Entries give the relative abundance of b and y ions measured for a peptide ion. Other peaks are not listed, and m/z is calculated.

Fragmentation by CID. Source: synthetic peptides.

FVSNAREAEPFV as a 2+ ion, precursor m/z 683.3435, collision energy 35
1004.480 100 [b9]
609.809 66 [y11 2+]
362.207 45 [y3]
624.804 30 [b11 2+]
551.270 17 [b10 2+]
560.275 17 [y10 2+]
875.437 16 [b8]
1119.543 10 [y10]
847.431 8 [y7]
491.250 7 [y4]
562.287 6 [y5]
918.468 6 [y8]
265.155 5 [y2]
675.357 5 [b6]
1218.611 5 [y11]
502.743 4 [b9 2+]
519.256 4 [b5]
804.400 4 [b7]
247.144 3 [b2]
448.219 3 [b4]
459.738 3 [y8 2+]
516.759 3 [y9 2+]
1032.511 3 [y9]
424.219 2 [y7 2+]
438.222 2 [b8 2+]
334.176 1 [b3]
402.704 1 [b7 2+]
691.330 1 [y6]
1101.532 1 [b10]

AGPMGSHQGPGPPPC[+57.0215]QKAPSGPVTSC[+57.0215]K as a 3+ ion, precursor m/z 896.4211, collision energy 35
878.406 100 [b18 2+]
932.451 95 [y9]
961.467 57 [y19 2+]
855.919 49 [y16 2+]
1003.488 39 [y10]
766.330 25 [b8]
977.426 25 [b11]
807.392 24 [y15 2+]
823.352 24 [b9]
1166.052 21 [y23 2+]
1094.025 20 [y21 2+]
842.888 15 [b17 2+]
884.429 15 [y17 2+]
758.866 14 [y14 2+]
1074.479 14 [b12]
748.366 12 [y7]
778.840 12 [b16 2+]
1097.020 12 [b23 2+]
638.271 11 [b7]
691.344 9 [y6]
1131.583 9 [y11]
1137.541 9 [y22 2+]
1271.075 9 [b26 2+]
1025.496 8 [y20 2+]
835.398 7 [y8]
1147.544 7 [b24 2+]
1231.572 7 [y24 2+]
495.223 6 [y4]
1171.531 6 [b13]
1280.099 6 [y25 2+]
1516.725 6 [y14]
394.175 5 [y3]
566.295 4 [y11 2+]
714.811 4 [b15 2+]
1047.486 4 [b22 2+]
1191.060 4 [b25 2+]
307.143 3 [y2]
489.217 3 [b11 2+]
586.269 3 [b13 2+]
710.340 3 [y13 2+]
920.404 3 [b10]
970.449 3 [b20 2+]
998.959 3 [b21 2+]
1428.615 3 [b15]
1556.673 3 [b16]
1613.777 3 [y15]
414.181 2 [b5]
501.213 2 [b6]
502.247 2 [y10 2+]
1259.641 2 [y12]
466.729 1 [y9 2+]
537.743 1 [b12 2+]
1268.584 1 [b14]
1419.672 1 [y13]

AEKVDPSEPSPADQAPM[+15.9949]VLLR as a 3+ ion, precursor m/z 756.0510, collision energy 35
705.874 100 [y13 2+]
744.444 65 [y6]
613.832 52 [y11 2+]
856.405 50 [b8]
862.438 35 [y16 2+]
543.277 20 [b5]
726.336 20 [b14 2+]
1040.490 20 [b10]
815.481 17 [y7]
372.725 14 [y6 2+]
943.539 9 [y8]
1046.517 9 [b20 2+]
727.362 7 [b7]
989.975 7 [b19 2+]
604.793 6 [b12 2+]
662.307 6 [b13 2+]
1058.566 6 [y9]
969.485 5 [y18 2+]
1522.702 5 [b15]
401.287 4 [y3]
933.433 4 [b18 2+]
1226.656 4 [y11]
428.250 3 [b4]
500.355 3 [y4]
883.899 3 [b17 2+]
919.951 3 [y17 2+]
1033.533 3 [y19 2+]
1208.579 3 [b12]
1323.606 3 [b13]
288.203 2 [y2]
408.244 2 [y7 2+]
472.273 2 [y8 2+]
520.748 2 [b10 2+]
529.787 2 [y9 2+]
640.330 2 [b6]
647.391 2 [y5]
657.348 2 [y12 2+]
770.395 2 [y14 2+]
1129.603 2 [y10]
569.275 1 [b11 2+]
813.911 1 [y15 2+]
1451.665 1 [b14]

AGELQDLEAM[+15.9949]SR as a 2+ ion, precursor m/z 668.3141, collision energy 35
837.377 100 [y7]
609.266 82 [y5]
965.436 69 [y8]
480.223 66 [y4]
722.350 41 [y6]
856.405 33 [b8]
727.362 28 [b7]
409.186 23 [y3]
371.193 22 [b4]
499.251 22 [b5]
539.763 22 [y9 2+]
614.278 22 [b6]
1074.477 17 [b10]
258.108 14 [b3]
927.442 13 [b9]
262.151 12 [y2]
1078.520 10 [y9]
604.285 5 [y10 2+]
483.221 4 [y8 2+]
1161.509 4 [b11]
632.796 3 [y11 2+]

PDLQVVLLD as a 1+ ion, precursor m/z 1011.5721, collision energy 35
878.535 100 [b8]
765.451 59 [b7]
652.366 32 [b6]
553.298 19 [b5]
454.230 11 [b4]
326.171 2 [b3]

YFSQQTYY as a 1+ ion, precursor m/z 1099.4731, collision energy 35
918.399 100 [b7]
755.336 31 [b6]
654.288 27 [b5]
574.251 10 [y4]
789.341 10 [y6]
702.309 7 [y5]
526.230 5 [b4]
936.410 4 [y7]
345.145 2 [y2]
398.171 1 [b3]
446.192 1 [y3]

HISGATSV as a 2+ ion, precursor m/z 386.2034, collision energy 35
377.203 100 [y4]
654.321 44 [b7]
567.289 26 [b6]
205.118 17 [y2]
327.664 11 [b7 2+]
306.166 8 [y3]
466.241 7 [b5]
118.086 6 [y1]
233.624 4 [b5 2+]
521.257 4 [y6]
338.182 1 [b3]

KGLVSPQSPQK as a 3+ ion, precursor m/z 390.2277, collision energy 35
342.687 100 [y6 2+]
485.308 82 [b5]
459.256 74 [y4]
355.713 55 [b7 2+]
372.224 42 [y3]
398.276 39 [b4]
399.229 32 [b8 2+]
243.158 16 [b5 2+]
511.785 16 [b10 2+]
684.367 16 [y6]
587.315 11 [y5]
230.132 8 [y4 2+]
147.113 5 [y1]
710.420 5 [b7]
186.124 3 [b2]
582.361 3 [b6]

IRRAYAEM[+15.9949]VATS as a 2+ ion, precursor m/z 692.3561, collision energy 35
660.394 100 [b5]
639.835 3 [b11 2+]
430.741 2 [b7 2+]
557.763 1 [y10 2+]
589.311 1 [b10 2+]

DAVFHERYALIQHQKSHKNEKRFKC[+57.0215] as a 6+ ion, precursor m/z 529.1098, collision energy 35
370.534 100 [y8 3+]
576.302 62 [y13 3+]
545.259 31 [b9 2+]
667.343 31 [y10 2+]
601.801 23 [b10 2+]
612.988 23 [b15 3+]
722.373 23 [b12 2+]
179.048 15 [y1]
187.071 15 [b2]
286.140 15 [b3]
433.208 15 [b4]
481.917 15 [b12 3+]
491.250 15 [y7 2+]
618.988 15 [y14 3+]
687.685 15 [b17 3+]
694.378 15 [y16 3+]
487.930 8 [y11 3+]
555.298 8 [y8 2+]
641.999 8 [b16 3+]
656.683 8 [y15 3+]
718.057 8 [y17 3+]